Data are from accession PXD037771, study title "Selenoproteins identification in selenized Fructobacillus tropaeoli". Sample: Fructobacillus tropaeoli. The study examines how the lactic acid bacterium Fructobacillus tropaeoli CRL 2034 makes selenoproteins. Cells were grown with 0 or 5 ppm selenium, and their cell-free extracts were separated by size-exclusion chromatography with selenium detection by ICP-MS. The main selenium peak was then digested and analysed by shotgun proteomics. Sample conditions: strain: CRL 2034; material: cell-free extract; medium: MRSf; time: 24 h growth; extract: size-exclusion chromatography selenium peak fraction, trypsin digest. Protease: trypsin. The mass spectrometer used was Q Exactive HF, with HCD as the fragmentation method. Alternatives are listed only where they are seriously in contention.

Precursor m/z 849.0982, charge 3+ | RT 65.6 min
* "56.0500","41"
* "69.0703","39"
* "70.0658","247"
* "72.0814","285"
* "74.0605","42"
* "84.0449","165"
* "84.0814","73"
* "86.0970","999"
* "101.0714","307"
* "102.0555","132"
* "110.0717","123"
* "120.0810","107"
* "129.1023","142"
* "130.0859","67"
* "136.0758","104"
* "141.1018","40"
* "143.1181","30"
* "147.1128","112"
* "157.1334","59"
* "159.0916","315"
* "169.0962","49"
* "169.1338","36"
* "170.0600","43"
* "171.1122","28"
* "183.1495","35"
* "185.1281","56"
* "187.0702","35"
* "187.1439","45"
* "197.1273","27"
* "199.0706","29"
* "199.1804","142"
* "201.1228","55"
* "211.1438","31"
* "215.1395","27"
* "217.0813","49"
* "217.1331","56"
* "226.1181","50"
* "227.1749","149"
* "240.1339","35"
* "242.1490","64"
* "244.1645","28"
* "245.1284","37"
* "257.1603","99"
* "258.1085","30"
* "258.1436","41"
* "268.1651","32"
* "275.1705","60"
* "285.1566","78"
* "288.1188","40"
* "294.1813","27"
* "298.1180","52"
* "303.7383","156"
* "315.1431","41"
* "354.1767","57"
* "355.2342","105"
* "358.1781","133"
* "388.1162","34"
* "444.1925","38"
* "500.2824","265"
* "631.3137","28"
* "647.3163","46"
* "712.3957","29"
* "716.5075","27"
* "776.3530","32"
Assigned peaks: 147.11 = y1 +K | 74.06 = y1^2+ | 275.17 = y2 +Q | 500.28 = y4 +PQ | 647.32 = y5 +M(+15.99) | 776.35 = y6 +E | 227.17 = b2 +LL | 355.23 = b3 +Q | 712.40 = b6 +PIM(+15.99) | 129.10 = y1-H2O | 130.09 = y1-NH3 | 257.16 = y2-H2O | 258.14 = y2-NH3 | 444.19 = y7-NH3^2+ | 199.18 = a2 | 157.13 = int AI-CO | 183.15 = int PI-CO | 185.13 = int AI | 199.07 = int SE-H2O | 211.14 = int PI | 217.08 = int SE | 217.13 = int PF-CO | 226.12 = int QP | 242.15 = int LQ | 245.13 = int PF | 258.11 = int QE | 288.12 = int SEA | 315.14 = int WQ | 354.18 = int PQQ | 358.18 = int PIM(+15.99) | 70.07 = imm. P | 72.08 = imm. V | 84.04 = imm. E-H2O | 84.08 = imm. K-NH3 | 86.10 = imm. L/I | 101.07 = imm. Q | 102.06 = imm. E | 120.08 = imm. F | 159.09 = imm. W
Best candidate: LLQPIM(+15.99)PFVSEAIWQEM(+15.99)PQQK [0.90]
Mods: oxidation on M6 and oxidation on M17; Theoretical neutral mass: 2544.2757 Da; Error: -1.1 ppm; Backbone bonds with an ion: 8 of 20; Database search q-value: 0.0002; Source protein: Valine--tRNA ligase (valS, A0A3F3GZL7); Taxon: Fructobacillus tropaeoli; Observed mass: 2544.273 Da